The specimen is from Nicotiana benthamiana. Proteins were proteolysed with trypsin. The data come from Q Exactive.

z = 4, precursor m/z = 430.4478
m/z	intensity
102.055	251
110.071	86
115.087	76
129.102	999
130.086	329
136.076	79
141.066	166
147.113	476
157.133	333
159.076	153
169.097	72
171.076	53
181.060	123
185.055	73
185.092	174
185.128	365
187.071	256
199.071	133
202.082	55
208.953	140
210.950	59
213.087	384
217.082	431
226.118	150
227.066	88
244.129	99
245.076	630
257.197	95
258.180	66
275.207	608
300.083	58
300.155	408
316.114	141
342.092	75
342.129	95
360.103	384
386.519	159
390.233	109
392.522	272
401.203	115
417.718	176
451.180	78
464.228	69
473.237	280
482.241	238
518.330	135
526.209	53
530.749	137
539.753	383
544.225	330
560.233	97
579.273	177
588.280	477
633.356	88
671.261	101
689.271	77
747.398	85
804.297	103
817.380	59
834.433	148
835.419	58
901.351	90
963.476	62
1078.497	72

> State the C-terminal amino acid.
Lysine, i.e. K.

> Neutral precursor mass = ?
The expression (m/z − 1.00728) × 4 evaluates to 1717.762 Da.

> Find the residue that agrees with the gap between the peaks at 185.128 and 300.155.
Observed 115.027, residue mass 115.027, matched to aspartate (D).

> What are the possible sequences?
IADEDPDESNDKDKK
Chance of being right: 0.99

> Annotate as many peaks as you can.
{"y1": 147.113, "y2": 275.207, "y3": 390.233, "y4": 518.330, "y5": 633.356, "y6": 747.398, "y7": 834.433, "y7 2+": 417.718, "y8": 963.476, "y8 2+": 482.241, "y9": 1078.497, "y9 2+": 539.753, "y10 2+": 588.280, "y10 3+": 392.522, "b2": 185.128, "b3": 300.155, "b5": 544.225, "y1-H2O": 129.102, "y1-NH3": 130.086, "y2-H2O": 257.197, "y2-NH3": 258.180, "y8-H2O 2+": 473.237, "y9-H2O 2+": 530.749, "y10-H2O 2+": 579.273, "b5-H2O": 526.209, "a2": 157.133, "int AD-CO": 159.076, "int DP-CO": 185.092, "int AD": 187.071, "int ES-H2O": 199.071, "int SN": 202.082, "int DP": 213.087, "int ES": 217.082, "int DE-H2O": 227.066, "int DK": 244.129, "int DE": 245.076, "int ADE": 316.114, "int DED-H2O": 342.092, "int EDP": 342.129, "int DED": 360.103, "imm E": 102.055}